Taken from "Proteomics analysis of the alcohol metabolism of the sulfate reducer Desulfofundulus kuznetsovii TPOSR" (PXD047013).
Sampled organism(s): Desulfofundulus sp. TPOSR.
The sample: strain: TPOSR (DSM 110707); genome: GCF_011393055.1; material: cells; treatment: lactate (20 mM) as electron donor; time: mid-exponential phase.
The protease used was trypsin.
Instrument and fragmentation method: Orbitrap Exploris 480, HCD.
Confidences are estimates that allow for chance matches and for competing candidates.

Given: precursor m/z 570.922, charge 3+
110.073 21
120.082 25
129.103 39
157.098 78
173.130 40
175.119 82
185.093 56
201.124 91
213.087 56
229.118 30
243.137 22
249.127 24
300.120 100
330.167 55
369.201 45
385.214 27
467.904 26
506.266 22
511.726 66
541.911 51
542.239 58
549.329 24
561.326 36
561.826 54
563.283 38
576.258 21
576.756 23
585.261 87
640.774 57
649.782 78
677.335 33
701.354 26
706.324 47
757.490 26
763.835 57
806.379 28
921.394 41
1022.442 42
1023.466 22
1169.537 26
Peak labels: y1 (175.12), y11++ (649.78), y12++ (706.32), y13++ (763.84), y14+++ (541.91), b2 (185.09), b3 (300.12), y11-H2O++ (640.77), a2 (157.10), imm. H (110.07), imm. F (120.08)
Rank 1: SPDLDFTDENGHAHR
Posterior probability: 0.90
Could also be: none
Modifications: none
Elemental formula: C71H103N23O27
Monoisotopic mass: 1709.7394 Da
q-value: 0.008
Source protein: Uncharacterized conserved protein, DUF1015 family (SAMN02745219_02445, A0A1M6IWM8)
Measured neutral mass: 1709.744 Da